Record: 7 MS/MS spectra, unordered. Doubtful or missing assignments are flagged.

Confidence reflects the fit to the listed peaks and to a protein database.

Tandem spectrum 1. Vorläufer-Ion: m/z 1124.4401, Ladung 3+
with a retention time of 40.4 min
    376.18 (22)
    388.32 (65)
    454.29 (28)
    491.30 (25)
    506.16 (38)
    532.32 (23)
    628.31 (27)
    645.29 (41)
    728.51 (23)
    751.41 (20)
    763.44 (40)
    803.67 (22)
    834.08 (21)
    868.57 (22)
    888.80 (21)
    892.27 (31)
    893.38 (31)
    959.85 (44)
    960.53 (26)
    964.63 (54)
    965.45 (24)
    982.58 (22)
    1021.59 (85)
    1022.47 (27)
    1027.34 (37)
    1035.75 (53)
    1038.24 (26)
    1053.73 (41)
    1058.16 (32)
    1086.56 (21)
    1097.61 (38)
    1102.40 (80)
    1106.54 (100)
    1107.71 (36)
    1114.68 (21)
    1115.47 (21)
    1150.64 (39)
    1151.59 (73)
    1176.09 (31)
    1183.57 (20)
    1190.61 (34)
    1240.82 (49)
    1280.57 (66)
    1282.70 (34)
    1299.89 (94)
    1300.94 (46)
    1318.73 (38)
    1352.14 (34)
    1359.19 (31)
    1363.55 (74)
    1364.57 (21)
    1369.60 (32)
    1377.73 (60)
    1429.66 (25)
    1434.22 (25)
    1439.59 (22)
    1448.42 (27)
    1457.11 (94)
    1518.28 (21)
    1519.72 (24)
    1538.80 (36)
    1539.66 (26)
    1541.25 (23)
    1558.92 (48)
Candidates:
- EITDGEEKTEGEEEQ[+0.9840]EEEEEEEEEEGGDK - 70%
- EITDGEEKTEGEEEQEEEEEEEEEEGGDK via the M+1 peak - 5%
The extra dalton could be deamidation or an isotope peak.
Annotated peaks (best match): [(376.18, "y4"), (763.44, "y7"), (892.27, "y8"), (1021.59, "y9"), (1150.64, "y10"), (834.08, "y14++"), (1027.34, "y17++"), (1299.89, "y22++"), (1457.11, "y25++"), (645.29, "b6"), (1318.73, "b12"), (982.58, "b17++"), (1176.09, "b20++"), (1240.82, "b21++"), (1369.60, "b23++"), (1434.22, "b24++"), (1519.72, "y13-H2O"), (1448.42, "y25-H2O++"), (1114.68, "b10-H2O"), (1429.66, "b13-H2O"), (1518.28, "b26-H2O++"), (1022.47, "y9 isotope")]

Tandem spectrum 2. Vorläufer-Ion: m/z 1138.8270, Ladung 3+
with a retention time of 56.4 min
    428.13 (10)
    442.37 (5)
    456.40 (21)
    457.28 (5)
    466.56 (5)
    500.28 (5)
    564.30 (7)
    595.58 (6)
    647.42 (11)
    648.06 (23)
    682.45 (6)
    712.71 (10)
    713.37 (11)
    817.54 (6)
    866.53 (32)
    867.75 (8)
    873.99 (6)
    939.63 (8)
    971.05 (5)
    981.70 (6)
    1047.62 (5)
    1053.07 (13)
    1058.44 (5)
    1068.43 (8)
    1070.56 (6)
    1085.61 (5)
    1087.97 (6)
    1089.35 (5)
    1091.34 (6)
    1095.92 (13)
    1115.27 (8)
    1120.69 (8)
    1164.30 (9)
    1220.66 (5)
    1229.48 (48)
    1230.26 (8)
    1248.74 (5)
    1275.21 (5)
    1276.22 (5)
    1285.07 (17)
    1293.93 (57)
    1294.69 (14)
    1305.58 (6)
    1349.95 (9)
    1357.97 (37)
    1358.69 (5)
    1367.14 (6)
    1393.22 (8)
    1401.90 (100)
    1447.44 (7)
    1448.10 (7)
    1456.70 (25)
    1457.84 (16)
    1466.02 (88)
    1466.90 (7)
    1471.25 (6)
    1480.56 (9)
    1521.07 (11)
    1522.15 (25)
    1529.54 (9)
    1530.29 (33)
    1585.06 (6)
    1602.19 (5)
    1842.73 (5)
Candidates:
- ELLQESQ[+0.9840]EEEEEEEEEMPSKDPSPEPPSR - 25%
- ELLQESQEEEEEEEEEMPSKDPSPEPPSR via the M+1 peak - 20%
The extra dalton could be deamidation or an isotope peak.
Annotated peaks (best match): [(456.40, "y4"), (866.53, "y8"), (981.70, "y9"), (647.42, "y12++"), (971.05, "y17++"), (1229.48, "y21++"), (1357.97, "y23++"), (1401.90, "y24++"), (1466.02, "y25++"), (1530.29, "y26++"), (1058.44, "y27+++"), (1095.92, "y28+++"), (1275.21, "b21++"), (1367.14, "b23++"), (1480.56, "b25++"), (1070.56, "b9-NH3"), (1456.70, "b12-H2O"), (1471.25, "b25-H2O++"), (1293.93, "y22++ or y12"), (457.28, "y4 isotope"), (1457.84, "b12-H2O isotope")]

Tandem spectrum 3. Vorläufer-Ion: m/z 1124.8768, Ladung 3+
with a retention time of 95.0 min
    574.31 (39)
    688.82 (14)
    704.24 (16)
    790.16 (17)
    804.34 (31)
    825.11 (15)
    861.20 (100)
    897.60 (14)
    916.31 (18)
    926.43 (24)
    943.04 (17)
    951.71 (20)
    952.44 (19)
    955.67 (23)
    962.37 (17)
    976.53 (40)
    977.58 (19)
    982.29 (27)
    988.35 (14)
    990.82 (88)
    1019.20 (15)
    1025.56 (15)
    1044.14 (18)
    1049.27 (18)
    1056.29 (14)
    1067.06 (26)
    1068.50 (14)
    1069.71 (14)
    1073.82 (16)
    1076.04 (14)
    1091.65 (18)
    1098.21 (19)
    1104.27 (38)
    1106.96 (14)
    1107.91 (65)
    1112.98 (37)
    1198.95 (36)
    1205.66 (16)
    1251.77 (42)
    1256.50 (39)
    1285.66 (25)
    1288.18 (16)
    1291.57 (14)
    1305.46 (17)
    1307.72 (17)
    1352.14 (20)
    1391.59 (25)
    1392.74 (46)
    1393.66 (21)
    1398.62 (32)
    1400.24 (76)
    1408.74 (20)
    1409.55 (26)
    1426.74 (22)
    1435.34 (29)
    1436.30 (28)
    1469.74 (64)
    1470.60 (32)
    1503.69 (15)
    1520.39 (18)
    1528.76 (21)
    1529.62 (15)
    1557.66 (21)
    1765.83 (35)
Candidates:
- NLSQILSDREEIAHNMQSTLDDATDAWGIK via the M+1 peak - 70%
- NLSQILSDREEIAHNMQ[+0.9840]STLDDATDAWGIK - 10%
- NLSQILSDREEIAHN[+0.9840]MQSTLDDATDAWGIK - 5%
Annotated peaks (best match): [(574.31, "y5"), (976.53, "y9"), (1091.65, "y10"), (1392.74, "y13"), (1765.83, "y16"), (952.44, "y17++"), (1044.14, "y19++"), (1352.14, "y24++"), (1408.74, "y25++"), (1285.66, "b11"), (1398.62, "b12"), (1469.74, "b13"), (804.34, "b14++"), (861.20, "b15++"), (926.43, "b16++"), (990.82, "b17++"), (1198.95, "b21++"), (1256.50, "b22++"), (1291.57, "b23++"), (1435.34, "b26++"), (1503.69, "y14-NH3"), (943.04, "y17-H2O++"), (1520.39, "y27-H2O++"), (977.58, "y9 isotope"), (1393.66, "y13 isotope"), (1470.60, "b13 isotope")]

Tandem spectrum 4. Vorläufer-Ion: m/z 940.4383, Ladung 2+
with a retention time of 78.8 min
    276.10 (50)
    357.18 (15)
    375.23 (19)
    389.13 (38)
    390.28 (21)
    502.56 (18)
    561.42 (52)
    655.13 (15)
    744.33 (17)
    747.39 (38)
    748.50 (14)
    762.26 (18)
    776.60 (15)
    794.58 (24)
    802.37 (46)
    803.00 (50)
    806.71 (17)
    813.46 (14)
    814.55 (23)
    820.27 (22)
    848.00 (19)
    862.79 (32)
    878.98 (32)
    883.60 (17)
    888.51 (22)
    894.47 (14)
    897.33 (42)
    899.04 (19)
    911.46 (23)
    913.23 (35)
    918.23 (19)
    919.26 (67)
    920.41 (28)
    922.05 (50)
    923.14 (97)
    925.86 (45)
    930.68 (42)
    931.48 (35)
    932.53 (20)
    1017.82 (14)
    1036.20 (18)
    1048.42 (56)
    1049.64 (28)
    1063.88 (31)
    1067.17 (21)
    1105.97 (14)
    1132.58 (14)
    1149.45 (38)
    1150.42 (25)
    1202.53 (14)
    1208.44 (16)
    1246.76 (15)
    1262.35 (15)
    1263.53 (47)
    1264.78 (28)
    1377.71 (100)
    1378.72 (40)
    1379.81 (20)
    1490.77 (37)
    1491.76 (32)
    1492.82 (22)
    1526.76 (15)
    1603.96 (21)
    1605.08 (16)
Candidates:
- FQIINNTEGDWWEAR via the M+1 peak - 50%
- FQIIN[+0.9840]NTEGDWWEAR - 30%
- FQIINN[+0.9840]TEGDWWEAR - 5%
Annotated peaks (best match): [(375.23, "y3"), (561.42, "y4"), (747.39, "y5"), (919.26, "y7"), (1048.42, "y8"), (1149.45, "y9"), (1263.53, "y10"), (1377.71, "y11"), (1490.77, "y12"), (1603.96, "y13"), (802.37, "y13++"), (276.10, "b2"), (389.13, "b3"), (1132.58, "b10"), (357.18, "y3-H2O"), (813.46, "b7-H2O"), (814.55, "b7-NH3"), (930.68, "parent-H2O++"), (748.50, "y5 isotope"), (920.41, "y7 isotope"), (1150.42, "y9 isotope"), (1378.72, "y11 isotope"), (1491.76, "y12 isotope"), (1605.08, "y13 isotope")]

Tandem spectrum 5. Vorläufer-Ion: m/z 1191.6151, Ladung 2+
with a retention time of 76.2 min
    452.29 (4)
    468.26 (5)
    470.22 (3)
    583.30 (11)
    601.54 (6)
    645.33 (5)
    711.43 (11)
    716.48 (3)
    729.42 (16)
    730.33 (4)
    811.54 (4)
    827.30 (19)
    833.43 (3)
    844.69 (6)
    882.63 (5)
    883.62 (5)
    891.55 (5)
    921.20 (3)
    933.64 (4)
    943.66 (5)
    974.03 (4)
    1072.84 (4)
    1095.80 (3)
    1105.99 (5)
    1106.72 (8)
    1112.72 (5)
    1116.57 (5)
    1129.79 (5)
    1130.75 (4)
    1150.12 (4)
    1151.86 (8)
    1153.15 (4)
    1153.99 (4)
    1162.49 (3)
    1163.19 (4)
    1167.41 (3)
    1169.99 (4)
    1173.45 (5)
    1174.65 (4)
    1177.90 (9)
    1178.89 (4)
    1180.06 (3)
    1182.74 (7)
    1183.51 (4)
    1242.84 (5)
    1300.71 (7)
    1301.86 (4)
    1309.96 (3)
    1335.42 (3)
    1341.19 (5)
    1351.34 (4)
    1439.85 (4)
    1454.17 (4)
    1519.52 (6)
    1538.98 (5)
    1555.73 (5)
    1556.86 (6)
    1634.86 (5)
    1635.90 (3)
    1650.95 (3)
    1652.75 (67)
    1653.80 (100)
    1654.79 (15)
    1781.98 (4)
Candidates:
- ATDLSIQPPSADLEVQAGQVDVK via the M+1 peak - 85%
Annotated peaks: [(645.33, "y6"), (716.48, "y7"), (844.69, "y8"), (943.66, "y9"), (1300.71, "y12"), (1555.73, "y15"), (1652.75, "y16"), (827.30, "y16++"), (601.54, "b6"), (729.42, "b7"), (1538.98, "y15-NH3"), (1634.86, "y16-H2O"), (470.22, "b5-H2O"), (583.30, "b6-H2O"), (711.43, "b7-H2O"), (730.33, "b7 isotope"), (1301.86, "y12 isotope"), (1556.86, "y15 isotope")]

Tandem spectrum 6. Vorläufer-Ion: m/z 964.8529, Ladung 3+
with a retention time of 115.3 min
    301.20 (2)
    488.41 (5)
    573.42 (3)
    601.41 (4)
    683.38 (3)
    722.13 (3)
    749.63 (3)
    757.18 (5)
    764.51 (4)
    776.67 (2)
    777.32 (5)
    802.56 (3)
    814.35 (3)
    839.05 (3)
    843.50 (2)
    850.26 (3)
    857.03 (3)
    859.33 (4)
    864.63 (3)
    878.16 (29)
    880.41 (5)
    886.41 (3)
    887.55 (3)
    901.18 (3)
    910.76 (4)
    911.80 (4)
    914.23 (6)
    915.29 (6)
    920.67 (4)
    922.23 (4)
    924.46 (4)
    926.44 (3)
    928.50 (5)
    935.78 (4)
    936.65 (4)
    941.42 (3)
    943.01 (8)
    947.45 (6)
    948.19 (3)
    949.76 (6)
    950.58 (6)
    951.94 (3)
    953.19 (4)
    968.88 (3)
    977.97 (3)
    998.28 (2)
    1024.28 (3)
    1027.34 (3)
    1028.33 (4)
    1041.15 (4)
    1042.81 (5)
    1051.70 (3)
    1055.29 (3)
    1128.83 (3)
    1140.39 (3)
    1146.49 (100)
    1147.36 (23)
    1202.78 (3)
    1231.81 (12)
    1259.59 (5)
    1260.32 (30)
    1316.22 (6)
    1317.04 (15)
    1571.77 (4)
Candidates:
- LFIGGLPNYLN[+0.9840]DDQVKELLTSFGPLK - 45%
- LFIGGLPNYLNDDQ[+0.9840]VKELLTSFGPLK - 25%
- LFIGGLPN[+0.9840]YLNDDQVKELLTSFGPLK - 10%
The site of the modification is ambiguous.
Annotated peaks (best match): [(1041.15, "y18++"), (1146.49, "y20++"), (1231.81, "y22++"), (1260.32, "y23++"), (878.16, "y24+++"), (601.41, "b6"), (1317.04, "y24++ or b24++")]

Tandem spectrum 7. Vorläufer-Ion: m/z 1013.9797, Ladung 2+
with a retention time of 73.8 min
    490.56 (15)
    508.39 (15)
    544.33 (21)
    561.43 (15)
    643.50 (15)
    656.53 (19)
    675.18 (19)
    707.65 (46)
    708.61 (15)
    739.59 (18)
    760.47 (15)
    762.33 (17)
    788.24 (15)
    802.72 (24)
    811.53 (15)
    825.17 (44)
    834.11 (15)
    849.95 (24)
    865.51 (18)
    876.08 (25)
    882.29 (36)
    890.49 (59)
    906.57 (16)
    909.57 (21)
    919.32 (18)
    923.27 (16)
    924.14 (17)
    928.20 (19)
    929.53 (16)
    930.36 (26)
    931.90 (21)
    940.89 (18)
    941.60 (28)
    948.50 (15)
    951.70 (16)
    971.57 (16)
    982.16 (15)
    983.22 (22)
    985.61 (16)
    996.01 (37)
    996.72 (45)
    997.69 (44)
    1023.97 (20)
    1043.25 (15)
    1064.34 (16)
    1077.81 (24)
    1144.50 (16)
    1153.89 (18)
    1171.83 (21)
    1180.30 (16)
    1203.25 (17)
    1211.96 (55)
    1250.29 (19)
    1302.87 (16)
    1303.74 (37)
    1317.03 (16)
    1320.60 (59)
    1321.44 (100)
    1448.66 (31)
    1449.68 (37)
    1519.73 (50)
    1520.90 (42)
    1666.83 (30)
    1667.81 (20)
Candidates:
- GQFHEYQESTIGAAFLTQ - 50%
Annotated peaks: [(508.39, "y4"), (985.61, "y17++"), (762.33, "b6"), (890.49, "b7"), (1320.60, "b11"), (1448.66, "b13"), (1519.73, "b14"), (760.47, "b14++"), (1666.83, "b15"), (834.11, "b15++"), (1520.90, "b14 isotope"), (1667.81, "b15 isotope")]

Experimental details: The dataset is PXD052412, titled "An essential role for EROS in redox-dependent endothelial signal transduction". Derived from Homo sapiens. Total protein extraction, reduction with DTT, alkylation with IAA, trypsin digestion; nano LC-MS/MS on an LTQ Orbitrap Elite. Enzymatic digestion was performed using trypsin. The peptide ions were fragmented by CID; the mass spectrometer was LTQ Orbitrap Elite. The fragment scans are low resolution (about ±0.5 m/z).